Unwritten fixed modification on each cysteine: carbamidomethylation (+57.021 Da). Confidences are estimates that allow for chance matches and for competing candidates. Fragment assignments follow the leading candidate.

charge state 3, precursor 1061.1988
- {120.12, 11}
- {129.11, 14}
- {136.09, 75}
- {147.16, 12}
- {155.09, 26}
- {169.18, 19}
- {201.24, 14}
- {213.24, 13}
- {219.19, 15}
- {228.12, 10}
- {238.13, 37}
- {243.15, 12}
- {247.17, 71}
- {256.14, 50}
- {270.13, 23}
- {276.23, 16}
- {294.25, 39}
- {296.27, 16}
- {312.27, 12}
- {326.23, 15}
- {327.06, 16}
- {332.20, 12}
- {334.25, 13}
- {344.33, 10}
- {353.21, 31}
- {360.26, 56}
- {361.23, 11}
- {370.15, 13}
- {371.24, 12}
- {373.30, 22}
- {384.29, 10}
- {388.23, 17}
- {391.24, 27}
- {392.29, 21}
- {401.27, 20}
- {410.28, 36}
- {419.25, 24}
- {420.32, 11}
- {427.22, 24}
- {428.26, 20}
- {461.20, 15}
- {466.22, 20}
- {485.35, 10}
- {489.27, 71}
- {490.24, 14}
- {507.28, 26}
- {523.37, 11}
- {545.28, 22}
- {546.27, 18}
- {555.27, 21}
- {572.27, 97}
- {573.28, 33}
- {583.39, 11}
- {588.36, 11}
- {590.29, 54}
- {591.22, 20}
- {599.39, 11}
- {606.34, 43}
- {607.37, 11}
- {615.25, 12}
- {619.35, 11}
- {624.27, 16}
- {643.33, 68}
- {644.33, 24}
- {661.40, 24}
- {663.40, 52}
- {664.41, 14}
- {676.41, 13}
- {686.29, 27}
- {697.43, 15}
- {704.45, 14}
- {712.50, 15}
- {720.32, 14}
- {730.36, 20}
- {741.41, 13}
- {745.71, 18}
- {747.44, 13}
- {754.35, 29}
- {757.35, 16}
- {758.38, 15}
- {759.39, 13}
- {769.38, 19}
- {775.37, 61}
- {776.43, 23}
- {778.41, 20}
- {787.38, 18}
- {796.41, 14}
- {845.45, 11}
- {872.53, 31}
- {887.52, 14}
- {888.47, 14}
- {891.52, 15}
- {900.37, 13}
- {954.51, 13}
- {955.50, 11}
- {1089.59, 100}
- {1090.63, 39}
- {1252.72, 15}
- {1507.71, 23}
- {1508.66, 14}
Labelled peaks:
ion	m/z
F immonium	120.12
y1-H2O	129.11
Y immonium	136.09
y1	147.16
a2	219.19
b2	247.17
y2-H2O	276.23
y2	294.25
a3 or y6 2+	332.20
b3	360.26
b3 13C	361.23
b4	489.27
y4	507.28
y10 2+	545.28
b5-H2O	572.27
b5-H2O 13C	573.28
y5-H2O	588.36
b5	590.29
b5 13C	591.22
y5	606.34
y5 13C	607.37
b6-H2O	643.33
b6-H2O 13C	644.33
b6	661.40
y6	663.40
y6 13C	664.41
b7-H2O	757.35
b7	775.37
b7 13C	776.43
y7	778.41
b8	872.53
y8	891.52
b9-NH3	954.51
y10	1089.59
y10 13C	1090.63
y11	1252.72
y14	1507.71
y14 13C	1508.66
Call: (+26)-YGLETANPVGPDGTYLPGTYPTLDGVNVFK
ID confidence: probable, 90%
Monoisotopic mass: 3180.5655 Da | Bond coverage: 17 of 29 | Neutral mass: 3180.575 Da | Order not shown by the fragments: Y1-G2, V9-L16, P17-T19, P21-T22, N27-V28

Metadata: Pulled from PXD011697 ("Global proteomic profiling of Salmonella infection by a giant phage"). Sample: Salmonella phage SPN3US. Experimental condition: material: cells; medium: M9CA medium with glucose. The digestion used trypsin. Instrument of acquisition: Orbitrap Fusion Lumos. Expect fragment mass errors of up to 0.5 m/z.